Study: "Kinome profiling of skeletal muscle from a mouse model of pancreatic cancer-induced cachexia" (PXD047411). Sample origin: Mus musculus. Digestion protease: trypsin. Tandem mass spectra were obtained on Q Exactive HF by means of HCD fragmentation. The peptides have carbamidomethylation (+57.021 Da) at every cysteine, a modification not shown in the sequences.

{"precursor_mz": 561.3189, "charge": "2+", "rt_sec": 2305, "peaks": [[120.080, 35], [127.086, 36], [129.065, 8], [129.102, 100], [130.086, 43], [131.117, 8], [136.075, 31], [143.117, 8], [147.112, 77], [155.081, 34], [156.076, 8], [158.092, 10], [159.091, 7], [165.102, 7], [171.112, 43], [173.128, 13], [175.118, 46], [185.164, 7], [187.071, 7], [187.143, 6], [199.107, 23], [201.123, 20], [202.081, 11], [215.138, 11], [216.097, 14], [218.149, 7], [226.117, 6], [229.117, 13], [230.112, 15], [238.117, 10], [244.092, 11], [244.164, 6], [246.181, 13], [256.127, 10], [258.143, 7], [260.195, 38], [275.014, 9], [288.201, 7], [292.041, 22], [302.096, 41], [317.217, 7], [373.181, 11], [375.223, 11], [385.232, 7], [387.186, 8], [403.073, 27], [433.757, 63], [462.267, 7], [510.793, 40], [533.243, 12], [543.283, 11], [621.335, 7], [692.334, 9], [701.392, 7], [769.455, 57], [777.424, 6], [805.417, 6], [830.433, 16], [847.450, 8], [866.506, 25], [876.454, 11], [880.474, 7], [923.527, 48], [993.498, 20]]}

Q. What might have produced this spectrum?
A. TPGPPQNLAVK
Certainty: 99%
Other candidates: none found

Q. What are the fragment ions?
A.
| m/z | ion |
|---|---|
| 147.112 | y_1 |
| 246.181 | y_2 |
| 317.217 | y_3 |
| 769.455 | y_7 |
| 385.232 | y_7++ |
| 866.506 | y_8 |
| 433.757 | y_8++ |
| 923.527 | y_9 |
| 462.267 | y_9++ |
| 510.793 | y_10++ |
| 199.107 | b_2 |
| 256.127 | b_3 |
| 692.334 | b_7 |
| 805.417 | b_8 |
| 876.454 | b_9 |
| 129.102 | y_1-H2O |
| 130.086 | y_1-NH3 |
| 238.117 | b_3-H2O |
| 171.112 | a_2 |
| 777.424 | a_8 |
| 621.335 | internal PPQNLA |

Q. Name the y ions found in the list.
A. y1, y2, y3, y7, y8, y9 and y10.

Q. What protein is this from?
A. Titin (Ttn, A2ASS6), residues 25904 to 25914.

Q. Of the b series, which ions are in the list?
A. b2, b3, b7, b8 and b9.